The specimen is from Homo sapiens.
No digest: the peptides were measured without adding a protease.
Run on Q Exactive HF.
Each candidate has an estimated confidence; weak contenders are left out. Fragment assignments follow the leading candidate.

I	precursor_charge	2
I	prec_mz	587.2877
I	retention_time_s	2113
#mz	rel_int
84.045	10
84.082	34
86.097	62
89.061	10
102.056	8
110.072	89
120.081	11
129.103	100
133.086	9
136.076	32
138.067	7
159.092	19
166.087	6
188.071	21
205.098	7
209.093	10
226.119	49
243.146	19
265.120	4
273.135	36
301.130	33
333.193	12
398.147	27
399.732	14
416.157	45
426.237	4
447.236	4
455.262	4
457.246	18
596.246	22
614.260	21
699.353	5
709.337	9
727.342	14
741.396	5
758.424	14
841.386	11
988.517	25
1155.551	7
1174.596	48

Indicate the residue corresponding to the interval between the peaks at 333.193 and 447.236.
Difference 114.043, in line with asparagine (N) (residue mass 114.043).

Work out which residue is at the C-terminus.
That is tryptophan (W).

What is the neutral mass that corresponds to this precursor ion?
1172.561 Da [(m/z − 1.00728) × 2].

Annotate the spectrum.
y_1 +W	205.098
y_2 +K	333.193
y_3 +N	447.236
y_6 +PTI	758.424
b_2 +HY	301.130
b_3 +D	416.157
b_5 +PT	614.260
b_6 +I	727.342
b_7 +N	841.386
y_6-17	741.396
b_3-18	398.147
b_5-18	596.246
b_6-18	709.337
a_2	273.135
a_6	699.353
internal NK	243.146
internal PTIN	426.237
immonium K-17	84.082
immonium L/I	86.097
immonium H	110.072
immonium Y	136.076
immonium W	159.092

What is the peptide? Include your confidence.
HYDPTINKW
Chance of being right: 0.99

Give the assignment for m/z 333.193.
The peak at m/z 333.193 is y_2: the last 2 residues (KW), charge 1+.

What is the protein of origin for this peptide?
Ectoderm-neural cortex protein 1 (ENC1, O14682), residues 416 to 424.

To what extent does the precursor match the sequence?
That is an error of -0.5 ppm, since the calculated m/z is 587.2880.

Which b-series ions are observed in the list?
b2, b3, b5, b6 and b7.